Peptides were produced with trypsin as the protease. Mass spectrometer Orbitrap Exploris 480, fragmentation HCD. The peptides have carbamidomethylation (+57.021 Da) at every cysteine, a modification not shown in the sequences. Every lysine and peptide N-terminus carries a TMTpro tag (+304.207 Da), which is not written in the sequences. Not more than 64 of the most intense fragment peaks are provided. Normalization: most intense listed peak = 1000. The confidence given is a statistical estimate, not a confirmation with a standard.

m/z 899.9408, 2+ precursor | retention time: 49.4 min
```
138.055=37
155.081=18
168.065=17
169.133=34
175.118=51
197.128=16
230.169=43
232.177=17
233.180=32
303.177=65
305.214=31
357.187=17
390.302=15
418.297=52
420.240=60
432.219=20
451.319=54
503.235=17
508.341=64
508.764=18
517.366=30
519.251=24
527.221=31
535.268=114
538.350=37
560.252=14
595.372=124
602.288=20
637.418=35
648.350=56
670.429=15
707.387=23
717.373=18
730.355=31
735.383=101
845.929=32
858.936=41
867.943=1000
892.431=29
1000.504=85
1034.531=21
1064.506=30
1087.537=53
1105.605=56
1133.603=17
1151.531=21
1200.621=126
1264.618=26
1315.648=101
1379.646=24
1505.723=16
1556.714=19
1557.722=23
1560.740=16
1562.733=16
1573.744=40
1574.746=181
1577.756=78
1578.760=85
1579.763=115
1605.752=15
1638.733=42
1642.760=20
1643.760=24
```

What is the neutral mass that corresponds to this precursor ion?
1797.867 Da, calculated as (m/z − 1.00728) × 2.

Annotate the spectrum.
175.12 (y1 +R), 303.18 (y3 +GA), 432.22 (y4 +E), 519.25 (y5 +S), 1064.51 (y10), 1151.53 (y11 +S), 1264.62 (y12 +L), 1379.65 (y13 +D), 420.24 (b1 +N[Deamidated]), 535.27 (b2 +D), 648.35 (b3 +L), 735.38 (b4 +S), 1034.53 (b7 +PTT), 1133.60 (b8 +V), 602.29 (y6-CH4SO), 1000.50 (y10-CH4SO), 1087.54 (y11-CH4SO), 1200.62 (y12-CH4SO), 1315.65 (y13-CH4SO), 717.37 (b4-H2O), 707.39 (a4), 1105.61 (a8), 867.94 (precursor-CH4SO++), 305.21 (whole tag)

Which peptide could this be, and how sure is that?
N[Deamidated]DLSPTTVM[Oxidation]SEGAR (0.99)

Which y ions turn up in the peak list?
y1, y3, y4, y5, y10, y11, y12 and y13.

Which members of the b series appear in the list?
b1, b2, b3, b4, b7 and b8.

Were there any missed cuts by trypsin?
None.